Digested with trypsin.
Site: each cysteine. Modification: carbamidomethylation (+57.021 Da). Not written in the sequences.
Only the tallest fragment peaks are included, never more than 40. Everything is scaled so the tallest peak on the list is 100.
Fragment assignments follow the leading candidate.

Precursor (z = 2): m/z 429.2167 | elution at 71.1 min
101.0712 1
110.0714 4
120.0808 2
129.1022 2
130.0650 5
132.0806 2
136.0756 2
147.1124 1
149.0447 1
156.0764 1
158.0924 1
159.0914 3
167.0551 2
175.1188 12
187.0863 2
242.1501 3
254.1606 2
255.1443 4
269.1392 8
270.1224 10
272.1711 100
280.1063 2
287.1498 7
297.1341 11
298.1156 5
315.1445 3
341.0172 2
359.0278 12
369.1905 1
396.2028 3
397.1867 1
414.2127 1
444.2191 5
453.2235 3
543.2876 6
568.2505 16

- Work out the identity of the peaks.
  y(1) +R = 175.12 | y(2) +P = 272.17 | y(4) +GD = 444.22 | y(5) +V = 543.29 | b(2) +QW = 315.14 | b(3) +V = 414.21 | y(1)-NH3 = 158.09 | y(2)-H2O = 254.16 | y(2)-NH3 = 255.14 | y(3)-H2O = 369.19 | b(2)-H2O = 297.13 | b(2)-NH3 = 298.12 | b(3)-H2O = 396.20 | b(3)-NH3 = 397.19 | b(4)-H2O = 453.22 | b(5)-H2O = 568.25 | a(1) = 101.07 | a(2) = 287.15 | imm(W) = 159.09

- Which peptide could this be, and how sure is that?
  QWVGDPR
How sure: 0.95

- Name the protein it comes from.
  Myelin protein P0 (Mpz, P27573), residues 100 to 106.

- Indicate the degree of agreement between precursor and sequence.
  Error in ppm: -0.4 (calculated m/z 429.2169).